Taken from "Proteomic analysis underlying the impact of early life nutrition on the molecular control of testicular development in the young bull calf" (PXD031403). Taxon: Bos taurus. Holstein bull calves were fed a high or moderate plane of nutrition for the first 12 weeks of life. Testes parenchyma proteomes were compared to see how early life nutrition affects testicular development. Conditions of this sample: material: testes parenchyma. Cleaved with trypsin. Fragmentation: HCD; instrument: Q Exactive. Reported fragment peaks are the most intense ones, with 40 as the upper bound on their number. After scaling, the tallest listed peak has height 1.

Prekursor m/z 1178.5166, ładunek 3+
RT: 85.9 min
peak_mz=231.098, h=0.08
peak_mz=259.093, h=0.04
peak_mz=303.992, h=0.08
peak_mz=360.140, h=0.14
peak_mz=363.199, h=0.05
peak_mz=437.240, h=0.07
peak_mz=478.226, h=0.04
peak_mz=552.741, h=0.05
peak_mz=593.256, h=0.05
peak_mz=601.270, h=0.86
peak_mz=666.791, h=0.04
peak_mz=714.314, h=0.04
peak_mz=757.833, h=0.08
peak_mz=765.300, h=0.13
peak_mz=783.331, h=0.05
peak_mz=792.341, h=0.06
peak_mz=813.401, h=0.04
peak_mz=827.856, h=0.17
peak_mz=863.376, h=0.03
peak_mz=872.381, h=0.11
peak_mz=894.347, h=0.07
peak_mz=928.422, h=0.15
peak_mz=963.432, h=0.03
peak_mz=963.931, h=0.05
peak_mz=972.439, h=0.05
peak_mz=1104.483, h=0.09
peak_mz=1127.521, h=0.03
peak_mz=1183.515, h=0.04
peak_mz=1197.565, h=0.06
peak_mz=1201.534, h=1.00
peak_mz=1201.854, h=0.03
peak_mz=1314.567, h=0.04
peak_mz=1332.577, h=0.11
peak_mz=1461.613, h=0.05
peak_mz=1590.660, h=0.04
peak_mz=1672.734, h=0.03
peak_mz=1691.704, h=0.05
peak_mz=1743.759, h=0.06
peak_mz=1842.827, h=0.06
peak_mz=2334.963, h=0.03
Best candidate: LGLGIDEDDPTADDSSAAVTEEMPPLEGDDDTSR [highly likely]
Mods: none; Theoretical neutral mass: 3532.5159 Da; Precursor error: +3.4 ppm; Explained intensity: 80%; Protein: Heat shock protein HSP 90-alpha (HSP90AA1, Q76LV2); Position in protein: 695-728; Protein's organism: Bos taurus
Annotation:
ion	m/z
int TE	231.098
int EE	259.093
int TEE	360.140
y_3	363.199
int PPLE	437.240
y_4	478.226
y_10++	552.741
y_5	593.256
y_11++	601.270
y_12++	666.791
y_7	765.300
b_8	813.401
y_8	894.347
b_9	928.422
y_10	1104.483
y_11-H2O	1183.515
b_12	1197.565
y_11	1201.534
y_12-H2O	1314.567
y_12	1332.577
y_13	1461.613
y_14	1590.660
b_17	1672.734
y_15	1691.704
b_18	1743.759
b_19	1842.827